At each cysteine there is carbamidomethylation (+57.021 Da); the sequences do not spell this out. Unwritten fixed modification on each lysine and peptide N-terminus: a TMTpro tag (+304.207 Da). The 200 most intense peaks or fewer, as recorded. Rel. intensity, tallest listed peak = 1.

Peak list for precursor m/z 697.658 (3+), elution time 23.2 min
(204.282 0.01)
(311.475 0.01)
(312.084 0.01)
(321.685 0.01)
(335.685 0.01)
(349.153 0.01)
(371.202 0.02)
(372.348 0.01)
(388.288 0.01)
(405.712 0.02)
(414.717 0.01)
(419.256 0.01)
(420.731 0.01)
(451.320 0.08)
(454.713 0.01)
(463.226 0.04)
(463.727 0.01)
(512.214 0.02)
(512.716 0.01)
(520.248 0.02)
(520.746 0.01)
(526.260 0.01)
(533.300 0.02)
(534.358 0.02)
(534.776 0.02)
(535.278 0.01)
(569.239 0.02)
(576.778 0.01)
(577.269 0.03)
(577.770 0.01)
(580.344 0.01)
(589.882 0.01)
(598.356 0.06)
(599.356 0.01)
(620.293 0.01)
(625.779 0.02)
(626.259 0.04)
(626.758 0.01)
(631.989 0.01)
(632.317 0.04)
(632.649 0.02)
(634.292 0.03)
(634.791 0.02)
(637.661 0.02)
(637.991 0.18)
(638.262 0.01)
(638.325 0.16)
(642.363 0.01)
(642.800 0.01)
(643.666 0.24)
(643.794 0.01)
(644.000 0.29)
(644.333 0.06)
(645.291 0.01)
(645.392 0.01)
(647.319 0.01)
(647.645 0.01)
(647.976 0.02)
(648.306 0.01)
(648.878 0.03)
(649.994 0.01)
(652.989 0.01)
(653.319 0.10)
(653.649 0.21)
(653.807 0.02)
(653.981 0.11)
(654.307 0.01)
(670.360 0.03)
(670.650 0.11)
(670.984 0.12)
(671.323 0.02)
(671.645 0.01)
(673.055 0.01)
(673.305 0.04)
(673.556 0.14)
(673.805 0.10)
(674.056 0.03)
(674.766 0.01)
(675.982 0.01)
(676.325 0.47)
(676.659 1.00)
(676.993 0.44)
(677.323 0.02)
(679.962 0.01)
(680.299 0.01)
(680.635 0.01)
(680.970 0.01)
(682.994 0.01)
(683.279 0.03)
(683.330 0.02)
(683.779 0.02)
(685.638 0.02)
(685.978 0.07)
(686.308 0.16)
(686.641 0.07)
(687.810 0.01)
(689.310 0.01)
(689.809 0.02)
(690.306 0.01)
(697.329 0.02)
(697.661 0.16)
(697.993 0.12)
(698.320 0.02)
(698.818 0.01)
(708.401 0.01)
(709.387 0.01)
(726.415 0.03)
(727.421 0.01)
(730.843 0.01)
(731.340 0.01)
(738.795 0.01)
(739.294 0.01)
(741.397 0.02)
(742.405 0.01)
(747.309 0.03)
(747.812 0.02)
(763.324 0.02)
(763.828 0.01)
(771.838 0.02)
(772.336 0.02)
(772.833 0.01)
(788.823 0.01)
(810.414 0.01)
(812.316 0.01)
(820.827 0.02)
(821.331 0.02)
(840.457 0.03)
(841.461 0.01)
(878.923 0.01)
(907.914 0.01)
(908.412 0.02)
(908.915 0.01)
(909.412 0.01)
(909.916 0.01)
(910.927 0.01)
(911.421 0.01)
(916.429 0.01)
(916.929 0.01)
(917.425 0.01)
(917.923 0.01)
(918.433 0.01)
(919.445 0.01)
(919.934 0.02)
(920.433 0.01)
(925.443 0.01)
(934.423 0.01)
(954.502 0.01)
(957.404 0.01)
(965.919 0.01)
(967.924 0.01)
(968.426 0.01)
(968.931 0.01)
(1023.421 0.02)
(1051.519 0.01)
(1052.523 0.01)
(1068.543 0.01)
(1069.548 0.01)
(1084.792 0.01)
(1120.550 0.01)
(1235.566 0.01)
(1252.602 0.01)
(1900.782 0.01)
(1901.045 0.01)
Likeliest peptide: NNHAS[+79.9663]DNNNQM[+15.9949]K
Confidence: 99%
Alternative assignments: n/a
Modified residues: phosphorylation on S5 and oxidation on M11 | Formula: C68[13C]14H134N23[15N]4O32PS | Calculated monoisotopic mass: 2089.9498 Da | From protein: Uncharacterized protein (PF3D7_1451000, Q8IKW6) | Protein's organism: Plasmodium falciparum | Order not shown by the fragments: S5-D6
What each peak is:
676.659	precursor-CH4SO 3+ 13C
676.325	precursor-CH4SO 3+
676.993	precursor-CH4SO 3+ 13C2
697.661	precursor 3+
697.993	precursor 3+ 13C
451.320	y1
598.356	y2
463.226	b6-H3PO4 2+
626.259	b8 2+
747.309	b10 2+
683.279	b9 2+
634.292	b9-H3PO4 2+
840.457	y4
577.269	b8-H3PO4 2+
726.415	y3
670.360	b3
371.202	b4 2+
533.300	b2
771.838	b11-H3PO4 2+
512.214	b6 2+
747.812	b10 2+ 13C
1023.421	b6
534.358	y2-CH4SO
569.239	b7 2+
741.397	b4
634.791	b9-H3PO4 2+ 13C
820.827	b11 2+
405.712	b5-H3PO4 2+
772.336	b11-H3PO4 2+ 13C
534.776	y6 2+
520.248	b7-H3PO4 2+
821.331	b11 2+ 13C
683.779	b9 2+ 13C
677.323	precursor-CH4SO 3+ 13C3
709.387	y3-NH3
1068.543	y6
812.316	b11-NH3 2+
925.443	b6-H3PO4
954.502	y5
1051.519	y6-NH3
738.795	b10-NH3 2+
674.766	b9-NH3 2+
335.685	b3 2+
463.727	b6-H3PO4 2+ 13C
577.770	b8-H3PO4 2+ 13C
810.414	b5-H3PO4
642.363	a3
739.294	b10-NH3 2+ 13C
520.746	b7-H3PO4 2+ 13C
841.461	y4 13C
730.843	y10-H3PO4 2+
626.758	b8 2+ 13C
535.278	y6 2+ 13C
708.401	y3-H2O
419.256	b1
580.344	y2-H2O
1252.602	y8-H3PO4
742.405	b4 13C
727.421	y3 13C
1069.548	y6 13C
599.356	y2 13C
731.340	y10-H3PO4 2+ 13C
526.260	y6-NH3 2+
772.833	b11-H3PO4 2+ 13C2
512.716	b6 2+ 13C
420.731	y4 2+
1052.523	y6-NH3 13C

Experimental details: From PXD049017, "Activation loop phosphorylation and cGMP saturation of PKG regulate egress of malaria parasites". Species of origin: Plasmodium falciparum 3D7. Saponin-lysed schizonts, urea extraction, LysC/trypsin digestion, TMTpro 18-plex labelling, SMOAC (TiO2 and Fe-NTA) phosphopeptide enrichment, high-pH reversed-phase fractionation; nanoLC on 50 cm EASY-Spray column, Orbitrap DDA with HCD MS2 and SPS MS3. The sample: strain: 3D7; material: schizonts; treatment: compound 2 for 2 h then washout for 15 min; extract: phosphopeptides (SMOAC TiO2 and Fe-NTA), high pH reversed-phase fraction; tmt mix: PKG-GFP control, pkg T695A and pkg T695E lines (rapamycin treated), 3 biological x 2 technical replicates; fraction: 4. Protein cleavage by trypsin. MS2 spectra: CID, acquired on Orbitrap Eclipse.